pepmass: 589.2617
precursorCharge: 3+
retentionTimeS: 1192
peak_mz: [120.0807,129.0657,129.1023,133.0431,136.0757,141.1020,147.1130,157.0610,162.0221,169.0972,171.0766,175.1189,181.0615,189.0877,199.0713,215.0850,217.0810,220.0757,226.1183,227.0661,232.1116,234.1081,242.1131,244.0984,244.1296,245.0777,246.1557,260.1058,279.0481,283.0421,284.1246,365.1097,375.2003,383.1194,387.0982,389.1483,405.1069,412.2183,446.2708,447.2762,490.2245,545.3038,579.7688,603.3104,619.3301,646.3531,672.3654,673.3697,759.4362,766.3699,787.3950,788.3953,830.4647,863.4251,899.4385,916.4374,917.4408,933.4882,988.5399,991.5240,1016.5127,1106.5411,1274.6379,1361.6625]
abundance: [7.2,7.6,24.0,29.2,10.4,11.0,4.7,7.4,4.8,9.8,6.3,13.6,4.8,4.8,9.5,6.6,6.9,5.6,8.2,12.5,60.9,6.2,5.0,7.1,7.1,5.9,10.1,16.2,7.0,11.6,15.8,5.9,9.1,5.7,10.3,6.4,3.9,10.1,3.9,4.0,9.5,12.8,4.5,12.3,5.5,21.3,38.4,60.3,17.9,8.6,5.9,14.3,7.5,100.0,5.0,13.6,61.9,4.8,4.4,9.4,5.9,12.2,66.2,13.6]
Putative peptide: EDC[+57.0215]SPADKPYIDEAR, probability 99%
Modified residues: carbamidomethylation on C3
Molecular formula: C73H112N20O29S
Calculated monoisotopic mass: 1764.7625 Da
Share of listed intensity explained: 40%
Cleavages seen: 12 of 14
Organism: Homo sapiens
Observed mass: 1764.763 Da
Residues whose order the peaks leave open: E1-D2, P5-A6
Annotation: {"imm. C(cam)": 133.0431, "imm. Y": 136.0757, "y1": 175.1189, "a2": 217.0810, "b2-H2O": 227.0661, "b2": 245.0777, "y2": 246.1557, "PAD internal": 284.1246, "y3": 375.2003, "b3-H2O": 387.0982, "b3": 405.1069, "PADK internal": 412.2183, "y4": 490.2245, "y5": 603.3104, "y6": 766.3699, "y7": 863.4251, "y8": 991.5240, "y9": 1106.5411, "y11": 1274.6379, "y12": 1361.6625}

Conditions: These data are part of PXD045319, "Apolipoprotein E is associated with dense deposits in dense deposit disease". Sample species: Homo sapiens. The study compares the glomerular proteome of two forms of C3 glomerulopathy, dense deposit disease and C3 glomerulonephritis, to explain why deposits appear dense only in dense deposit disease. Glomeruli were laser-microdissected from kidney biopsies of patient cases and controls and analysed by label-free LC-MS/MS. Recorded for this sample: material: laser-microdissected glomeruli (FFPE kidney biopsy). The sample was digested using trypsin.